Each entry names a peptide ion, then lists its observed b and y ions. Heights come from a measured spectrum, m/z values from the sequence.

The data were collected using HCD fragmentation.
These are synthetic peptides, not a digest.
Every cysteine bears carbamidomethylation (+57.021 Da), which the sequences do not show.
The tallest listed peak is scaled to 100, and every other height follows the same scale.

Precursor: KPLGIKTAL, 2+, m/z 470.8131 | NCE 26
132.102=11 = y1
203.139=18 = y2
226.155=19 = b2
304.187=5 = y3
339.239=14 = b3
369.747=7 = b7++
396.261=18 = b4
405.266=42 = b8++
406.766=83 = y8++
432.282=16 = y4
509.345=39 = b5
545.366=5 = y5
602.387=31 = y6
637.440=25 = b6
715.471=35 = y7
738.487=10 = b7
809.524=8 = b8
812.524=100 = y8

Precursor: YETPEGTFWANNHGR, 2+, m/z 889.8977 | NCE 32
175.119=9 = y1
232.140=18 = y2
293.113=67 = b2
369.199=14 = y3
394.161=17 = b3
427.704=4 = y7++
483.242=11 = y4
501.239=3 = y8++
551.763=2 = y9++
580.273=16 = y10++
597.285=27 = y5
620.256=2 = b5
644.794=11 = y11++
668.322=58 = y6
677.278=1 = b6
693.321=100 = y12++
743.845=33 = y13++
778.325=1 = b7
808.366=2 = y14++
854.402=65 = y7
925.394=1 = b8
1001.470=49 = y8
1102.518=22 = y9
1159.539=60 = y10
1288.582=24 = y11
1385.635=78 = y12
1486.682=11 = y13

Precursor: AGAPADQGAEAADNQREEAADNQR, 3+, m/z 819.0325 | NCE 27
129.066=5 = b2
200.103=10 = b3
297.156=10 = b4
368.193=14 = b5
417.220=10 = y3
483.220=10 = b6
611.278=14 = b7
665.808=19 = y11++
723.322=10 = y12++
758.840=10 = y13++
794.359=14 = y14++
858.880=14 = y15++
894.399=14 = y16++
922.910=100 = y17++
986.939=33 = y18++
1044.452=81 = y19++
1079.971=29 = y20++
1128.497=33 = y21++